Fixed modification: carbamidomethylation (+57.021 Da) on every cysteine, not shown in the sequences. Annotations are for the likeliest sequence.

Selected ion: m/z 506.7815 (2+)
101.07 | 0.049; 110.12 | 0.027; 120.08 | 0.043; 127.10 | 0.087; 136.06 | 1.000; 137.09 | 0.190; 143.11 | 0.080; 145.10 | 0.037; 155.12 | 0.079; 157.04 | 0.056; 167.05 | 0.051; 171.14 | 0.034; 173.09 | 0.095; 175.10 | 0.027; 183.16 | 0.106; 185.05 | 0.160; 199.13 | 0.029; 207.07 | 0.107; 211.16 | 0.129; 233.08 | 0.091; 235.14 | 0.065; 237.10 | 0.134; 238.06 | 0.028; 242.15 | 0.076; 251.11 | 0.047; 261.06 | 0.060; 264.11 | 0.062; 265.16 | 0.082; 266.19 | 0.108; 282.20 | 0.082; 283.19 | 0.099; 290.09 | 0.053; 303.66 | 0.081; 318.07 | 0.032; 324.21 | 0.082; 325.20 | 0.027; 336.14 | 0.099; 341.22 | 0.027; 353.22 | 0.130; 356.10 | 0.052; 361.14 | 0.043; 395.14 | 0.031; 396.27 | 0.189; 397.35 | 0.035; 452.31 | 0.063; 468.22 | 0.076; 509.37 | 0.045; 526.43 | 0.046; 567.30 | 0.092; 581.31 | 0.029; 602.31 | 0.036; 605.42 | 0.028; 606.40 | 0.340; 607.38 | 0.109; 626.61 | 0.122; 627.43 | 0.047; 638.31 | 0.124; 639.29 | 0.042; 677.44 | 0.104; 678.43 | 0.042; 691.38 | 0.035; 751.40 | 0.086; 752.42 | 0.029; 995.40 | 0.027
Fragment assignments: y2 +QK(+8) (283.19); y3 +L (396.27); y4 +I (509.37); y5 +P (606.40); y5(2+) (303.66); y6 +A (677.44); b2 +GD (173.09); b3 +Y (336.14); y2-H2O (265.16); y2-NH3 (266.19); b3-H2O (318.07); a2 (145.10); imm Y (136.06); y3 isotope (397.35); y5 isotope (607.38); y6 isotope (678.43)
Match: GDYAPILQK(+8) - very high
Modified residues: a heavy SILAC label on K9 | Formula: C40[13C]6H73N9[15N]2O14 | Cleavages seen: 6 of 8 | Protein match: Dipeptidyl peptidase 3 (DPP3, Q9NY33) | Organism: Homo sapiens | Neutral mass: 1011.548 Da | Residues whose order the peaks leave open: G1-D2, Q8-K9

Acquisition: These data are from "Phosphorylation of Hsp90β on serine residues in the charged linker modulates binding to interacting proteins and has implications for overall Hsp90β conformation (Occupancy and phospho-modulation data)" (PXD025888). The sample analysed here came from Homo sapiens. Run on Orbitrap Fusion. The fragment scans are low resolution (about ±0.5 m/z).